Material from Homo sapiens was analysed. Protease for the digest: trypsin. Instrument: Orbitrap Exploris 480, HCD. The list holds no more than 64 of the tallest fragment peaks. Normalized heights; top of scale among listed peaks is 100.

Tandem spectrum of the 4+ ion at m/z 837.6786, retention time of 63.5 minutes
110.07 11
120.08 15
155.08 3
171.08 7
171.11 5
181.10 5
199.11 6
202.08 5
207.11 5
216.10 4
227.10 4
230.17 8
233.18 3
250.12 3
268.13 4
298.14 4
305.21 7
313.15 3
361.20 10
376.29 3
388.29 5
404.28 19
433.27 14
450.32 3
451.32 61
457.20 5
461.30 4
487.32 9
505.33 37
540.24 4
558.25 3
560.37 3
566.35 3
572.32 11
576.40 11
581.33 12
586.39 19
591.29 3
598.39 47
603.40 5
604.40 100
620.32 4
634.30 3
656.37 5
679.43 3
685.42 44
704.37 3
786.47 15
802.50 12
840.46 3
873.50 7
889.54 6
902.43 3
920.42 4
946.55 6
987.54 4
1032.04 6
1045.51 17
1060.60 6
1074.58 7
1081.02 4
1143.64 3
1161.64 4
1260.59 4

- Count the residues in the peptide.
  25 residues.

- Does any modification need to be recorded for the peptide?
  Yes, list a TMTpro tag on the N-terminus, phosphorylation on S12 and a TMTpro tag on K25.

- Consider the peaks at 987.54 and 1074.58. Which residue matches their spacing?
  The two peaks differ by 87.04; this matches serine (S), residue mass 87.03.

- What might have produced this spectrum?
  (+304.21)-VTVPTSGNTIES(+79.97)PLHENISNSTSFK(+304.21)
Confidence: 0.98

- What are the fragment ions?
  451.32 = y1, 598.39 = y2, 685.42 = y3, 786.47 = y4, 873.50 = y5, 987.54 = y6, 1074.58 = y7, 404.28 = b1, 505.33 = b2, 604.40 = b3, 802.50 = b5, 946.55 = b7, 1060.60 = b8, 1161.64 = b9, 1081.02 = b17²⁺, 487.32 = b2-H2O, 586.39 = b3-H2O, 1143.64 = b9-H2O, 1032.04 = b17-H3PO4²⁺, 376.29 = a1, 576.40 = a3, 171.11 = internal PT-CO, 181.10 = internal PT-H2O, 199.11 = internal PT, 202.08 = internal SN, 216.10 = internal NT, 457.20 = internal PTSGN, 558.25 = internal PTSGNT, 591.29 = internal PLHEN, 704.37 = internal PLHENI, 110.07 = immonium H, 120.08 = immonium F, 305.21 = tag ion

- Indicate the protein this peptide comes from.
  Angiogenic factor with G patch and FHA domains 1 (AGGF1, Q8N302), residues 333 to 357.

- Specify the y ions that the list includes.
  y1, y2, y3, y4, y5, y6 and y7.

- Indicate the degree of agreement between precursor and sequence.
  Against the calculated m/z of 837.6809, the error is -2.7 ppm.